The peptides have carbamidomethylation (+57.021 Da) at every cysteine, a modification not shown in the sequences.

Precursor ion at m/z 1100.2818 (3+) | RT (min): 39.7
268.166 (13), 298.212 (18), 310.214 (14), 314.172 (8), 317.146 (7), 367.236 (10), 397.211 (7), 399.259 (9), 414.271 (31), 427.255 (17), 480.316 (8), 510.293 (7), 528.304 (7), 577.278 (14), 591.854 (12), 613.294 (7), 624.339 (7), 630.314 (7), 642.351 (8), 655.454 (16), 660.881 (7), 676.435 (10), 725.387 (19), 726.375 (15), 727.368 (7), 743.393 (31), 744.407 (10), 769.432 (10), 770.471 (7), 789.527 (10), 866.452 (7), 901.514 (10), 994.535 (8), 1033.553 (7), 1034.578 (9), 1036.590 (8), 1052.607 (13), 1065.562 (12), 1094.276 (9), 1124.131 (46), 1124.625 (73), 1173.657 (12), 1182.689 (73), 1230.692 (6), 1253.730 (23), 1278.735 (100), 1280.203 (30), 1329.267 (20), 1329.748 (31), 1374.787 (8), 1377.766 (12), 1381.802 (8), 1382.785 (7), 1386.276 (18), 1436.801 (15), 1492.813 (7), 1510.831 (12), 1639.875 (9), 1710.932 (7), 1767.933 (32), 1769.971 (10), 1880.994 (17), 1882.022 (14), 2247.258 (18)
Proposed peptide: LALETNTPIVPVAVIGAEEQAPALMDLKPVAK (almost certain)
Elemental formula: C149H252N36O45S
Monoisotopic mass: 3297.8258 Da
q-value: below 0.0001
Precursor neutral mass: 3297.824 Da
Stretches of unproven order: L1-L3, P8-I9, P11-V14, P22-L24, L27-K28, P29-K32
Ions assigned: internal PVA (268.166); b3 (298.212); internal PIV (310.214); internal ALE (314.172); internal TNT (317.146); internal VPVA (367.236); a4 (399.259); y4 (414.271); b4 (427.255); internal PVAVI (480.316); b5-18 (510.293); b5 (528.304); y11(2+) (591.854); b6-18 (624.339); b6 (642.351); y6 (655.454); b7-18 (725.387); b7-17 (726.375); b7 (743.393); y7 (770.471); y8 (901.514); b10-18 (1034.578); b10 (1052.607); prec-18(3+) (1094.276); y22(2+) (1124.131); y22(2+)+i (1124.625); y23(2+) (1173.657); y11 (1182.689); b12-18 (1230.692); y12 (1253.730); y25(2+) (1278.735); y26(2+) (1329.267); y27-17(2+) (1377.766); y13 (1381.802); y27(2+) (1386.276); y28(2+) (1436.801); y14-18 (1492.813); y14 (1510.831); y15 (1639.875); y16 (1710.932); y17 (1767.933); y18 (1880.994); y22 (2247.258)

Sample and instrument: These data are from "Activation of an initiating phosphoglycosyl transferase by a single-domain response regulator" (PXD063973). In terms of species, the sample is from Myxococcus xanthus DK 1622. The enzyme used for digestion was trypsin. These are HCD spectra acquired on Orbitrap Exploris 480.